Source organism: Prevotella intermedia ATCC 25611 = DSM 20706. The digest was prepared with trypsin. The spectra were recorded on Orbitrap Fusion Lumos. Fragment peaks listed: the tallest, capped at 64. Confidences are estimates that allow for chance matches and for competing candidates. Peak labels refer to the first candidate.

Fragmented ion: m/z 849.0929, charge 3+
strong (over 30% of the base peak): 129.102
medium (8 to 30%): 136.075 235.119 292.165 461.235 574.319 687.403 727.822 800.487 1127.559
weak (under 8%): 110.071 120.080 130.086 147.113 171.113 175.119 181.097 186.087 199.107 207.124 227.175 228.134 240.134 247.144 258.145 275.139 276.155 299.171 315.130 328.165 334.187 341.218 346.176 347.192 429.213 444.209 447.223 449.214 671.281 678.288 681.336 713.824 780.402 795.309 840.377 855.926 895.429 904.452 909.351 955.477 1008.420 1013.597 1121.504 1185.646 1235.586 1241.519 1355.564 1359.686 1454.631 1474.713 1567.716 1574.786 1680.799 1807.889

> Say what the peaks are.
* 147.113 = y1
* 276.155 = y2
* 347.192 = y3
* 461.235 = y4
* 574.319 = y5
* 687.403 = y6
* 800.487 = y7
* 1013.597 = y9
* 1185.646 = y11
* 1359.686 = y12
* 1474.713 = y13
* 855.926 = y15 2+
* 1807.889 = y16
* 904.452 = y16 2+
* 1127.559 = y20 2+
* 292.165 = b2
* 129.102 = y1-H2O
* 130.086 = y1-NH3
* 258.145 = y2-H2O
* 444.209 = y4-NH3
* 275.139 = b2-NH3
* 299.171 = int. INA
* 315.130 = int. NAE
* 328.165 = int. PTF-H2O
* 334.187 = int. PHV
* 341.218 = int. IIN
* 346.176 = int. PTF
* 447.223 = int. PTFT
* 449.214 = int. PHVD
* 681.336 = int. PTFTPH
* 110.071 = immonium H
* 120.080 = immonium F
* 136.075 = immonium Y

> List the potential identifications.
YKPTFTPHVDC[Propionamide]GDNVIIINAEK (0.90)

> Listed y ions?
y1, y2, y3, y4, y5, y6, y7, y9, y11, y12, y13, y15, y16 and y20.

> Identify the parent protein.
Large ribosomal subunit protein uL13 (rplM, A0A0H5AZI5), residues 45 to 66.

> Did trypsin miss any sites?
None were missed.

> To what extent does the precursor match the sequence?
-4.5 ppm, based on a calculated m/z of 849.0967.